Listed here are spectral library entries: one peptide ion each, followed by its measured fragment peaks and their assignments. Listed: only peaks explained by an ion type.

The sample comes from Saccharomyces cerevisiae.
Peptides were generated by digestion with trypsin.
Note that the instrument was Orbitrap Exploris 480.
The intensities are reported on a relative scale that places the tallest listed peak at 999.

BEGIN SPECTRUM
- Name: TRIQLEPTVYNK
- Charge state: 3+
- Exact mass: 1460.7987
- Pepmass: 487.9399
ProductMz Abundance assignment
 101.0712       102    imm. Q
 102.0551       706    imm. E
 129.1023       594  y(1)-H2O
 130.0864       197  y(1)-NH3
 136.0758       428    imm. Y
 147.1130       255      y(1)
 171.1138       128 PT-CO internal
 181.0973       144 PT-H2O internal
 199.1087       132 PT internal
 250.1518       123  b(4)(2+)
 261.1558       273      y(2)
 298.1772        97 PTV internal
 361.1982       358  y(6)(2+)
 371.2412       163      b(3)
 424.2176       315      y(3)
 499.2988       999      b(4)
 523.2882       234      y(4)
 584.3871       522      a(5)
 612.3832       784      b(5)
 624.3375       348      y(5)
 713.4339       306      a(6)
 721.3869       799      y(6)
 741.4266       447      b(6)
END SPECTRUM
Assignment confidence: very strong